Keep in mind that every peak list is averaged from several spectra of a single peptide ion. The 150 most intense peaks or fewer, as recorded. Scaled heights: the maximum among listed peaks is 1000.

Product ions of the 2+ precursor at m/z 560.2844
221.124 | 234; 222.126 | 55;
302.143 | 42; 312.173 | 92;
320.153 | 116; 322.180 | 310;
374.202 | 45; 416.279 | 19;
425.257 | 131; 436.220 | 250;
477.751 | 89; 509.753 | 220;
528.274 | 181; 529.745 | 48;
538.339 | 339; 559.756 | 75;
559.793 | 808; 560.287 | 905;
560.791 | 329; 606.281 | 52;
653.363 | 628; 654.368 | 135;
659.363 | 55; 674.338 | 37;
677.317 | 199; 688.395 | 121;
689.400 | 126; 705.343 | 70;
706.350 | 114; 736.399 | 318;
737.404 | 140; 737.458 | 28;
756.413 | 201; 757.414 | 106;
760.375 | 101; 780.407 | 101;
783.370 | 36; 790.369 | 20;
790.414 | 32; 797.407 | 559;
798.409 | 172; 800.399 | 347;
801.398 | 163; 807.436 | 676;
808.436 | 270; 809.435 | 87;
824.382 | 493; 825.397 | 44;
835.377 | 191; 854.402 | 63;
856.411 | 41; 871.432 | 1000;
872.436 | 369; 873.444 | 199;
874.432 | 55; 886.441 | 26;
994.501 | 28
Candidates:
1. TFAM[Oxidation]DLLHR (confidence 0.99)
Mods: oxidation on M4; Formula: C49H78N14O14S
Annotated peaks:
m/z 221.124: a2+
m/z 222.126: a2+ iso1
m/z 302.143: b3-H2O+
m/z 312.173: y2+
m/z 320.153: b3+
m/z 425.257: y3+
m/z 436.220: y7++
m/z 477.751: y8-CH4SO++
m/z 509.753: y8++
m/z 528.274: p-CH4SO++
m/z 538.339: y4+
m/z 653.363: y5+
m/z 654.368: y5+ iso1
m/z 736.399: y6-CH4SO+
m/z 737.404: y6-CH4SO+ iso1
m/z 783.370: y6-NH3+
m/z 790.369: b7-H2O+
m/z 800.399: y6+
m/z 801.398: y6+ iso1
m/z 807.436: y7-CH4SO+
m/z 808.436: y7-CH4SO+ iso1
m/z 809.435: y7-CH4SO+ iso2
m/z 854.402: y7-NH3+
m/z 871.432: y7+
m/z 872.436: y7+ iso1
m/z 873.444: y7+ iso2

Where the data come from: Sample species: Zea mays. Fragmentation used: CID.